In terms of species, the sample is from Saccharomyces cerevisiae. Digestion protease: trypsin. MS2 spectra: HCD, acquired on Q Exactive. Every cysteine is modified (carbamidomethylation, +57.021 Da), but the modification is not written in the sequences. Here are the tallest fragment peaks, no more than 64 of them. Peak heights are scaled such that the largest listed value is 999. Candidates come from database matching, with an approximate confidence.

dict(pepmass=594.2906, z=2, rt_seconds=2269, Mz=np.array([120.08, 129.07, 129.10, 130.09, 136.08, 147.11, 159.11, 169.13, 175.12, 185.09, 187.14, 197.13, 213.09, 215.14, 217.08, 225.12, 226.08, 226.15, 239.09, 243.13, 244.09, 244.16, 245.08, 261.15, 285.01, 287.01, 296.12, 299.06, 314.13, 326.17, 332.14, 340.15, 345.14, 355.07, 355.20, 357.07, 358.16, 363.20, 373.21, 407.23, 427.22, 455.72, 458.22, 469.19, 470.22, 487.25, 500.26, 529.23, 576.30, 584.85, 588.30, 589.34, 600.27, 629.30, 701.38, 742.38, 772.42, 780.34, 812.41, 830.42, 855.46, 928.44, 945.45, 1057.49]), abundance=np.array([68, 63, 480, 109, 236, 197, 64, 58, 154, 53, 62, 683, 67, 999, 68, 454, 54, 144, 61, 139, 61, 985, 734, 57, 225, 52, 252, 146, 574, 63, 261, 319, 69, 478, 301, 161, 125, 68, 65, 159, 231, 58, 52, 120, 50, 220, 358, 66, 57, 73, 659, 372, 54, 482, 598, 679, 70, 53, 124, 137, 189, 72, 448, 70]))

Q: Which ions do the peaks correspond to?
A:
y1-H2O: 129.10
y1-NH3: 130.09
y1: 147.11
a2: 215.14
int. DE-CO: 217.08
b2-H2O: 225.12
int. NE-H2O: 226.08
y2-H2O: 226.15
b2: 243.13
int. NE: 244.09
y2: 244.16
int. DE: 245.08
b3-H2O: 340.15
int. TNE: 345.14
y3-H2O: 355.20
b3: 358.16
y3: 373.21
int. ELTN: 458.22
b4-H2O: 469.19
y4-NH3: 470.22
y4: 487.25
y5: 588.30
y6: 701.38
y7-H2O: 812.41
y7: 830.42
y8: 945.45

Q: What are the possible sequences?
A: {"ELDELTNEPK": "good, 90%"}

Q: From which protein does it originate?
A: S-adenosyl-L-methionine-dependent tRNA 4-demethylwyosine synthase (TYW1, Q08960), residues 229 to 238.

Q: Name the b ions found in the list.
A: b2 and b3.

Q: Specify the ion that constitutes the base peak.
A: Assignment for m/z 215.14: a2, i.e. the first 2 residues (EL), charge 1+, minus CO.

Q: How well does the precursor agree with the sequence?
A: Calculated m/z 594.2932 implies an error of -4.3 ppm.